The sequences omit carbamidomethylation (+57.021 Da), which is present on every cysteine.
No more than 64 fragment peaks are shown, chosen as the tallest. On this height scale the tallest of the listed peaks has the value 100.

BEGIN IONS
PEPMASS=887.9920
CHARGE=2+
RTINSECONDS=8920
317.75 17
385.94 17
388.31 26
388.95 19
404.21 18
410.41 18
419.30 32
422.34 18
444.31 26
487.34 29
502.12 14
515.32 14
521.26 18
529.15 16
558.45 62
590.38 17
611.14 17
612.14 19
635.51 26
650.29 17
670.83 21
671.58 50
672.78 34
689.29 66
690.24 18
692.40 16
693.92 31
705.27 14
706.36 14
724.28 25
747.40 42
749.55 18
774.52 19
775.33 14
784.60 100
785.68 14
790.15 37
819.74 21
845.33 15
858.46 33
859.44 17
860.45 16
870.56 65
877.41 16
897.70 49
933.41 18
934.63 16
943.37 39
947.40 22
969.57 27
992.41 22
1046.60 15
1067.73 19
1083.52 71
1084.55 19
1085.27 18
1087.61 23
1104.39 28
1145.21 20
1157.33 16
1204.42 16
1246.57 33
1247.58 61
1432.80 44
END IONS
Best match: LDNGEYDAIILAVAGLK
Match probability: 99%
Alternative assignments: none
Modified residues: none; Chemical formula: C80H131N19O26; Calculated mass: 1773.9513 Da; Intensity explained: 33%; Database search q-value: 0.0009
Ions assigned: 388.31: y4, 487.34: y5, 529.15: b5, 558.45: y6, 671.58: y7, 692.40: b6, 784.60: y8, 785.68: y8 isotope, 897.70: y9, 1083.52: y11, 1084.55: y11 isotope, 1087.61: b10-NH3, 1104.39: b10, 1246.57: y12, 1432.80: y14

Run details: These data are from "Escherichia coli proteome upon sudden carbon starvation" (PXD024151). This one is from Escherichia coli. The study compares the proteome of Escherichia coli in exponential growth in LB with cells that were suddenly shifted to carbon-free M9 salts for 4 hours. Each condition has two biological replicates, analysed label-free. Sample conditions: material: cells. The digesting enzyme was trypsin. Instrument: LTQ Orbitrap Elite, CID. Low-resolution MS/MS; allow 0.5 m/z on fragment masses.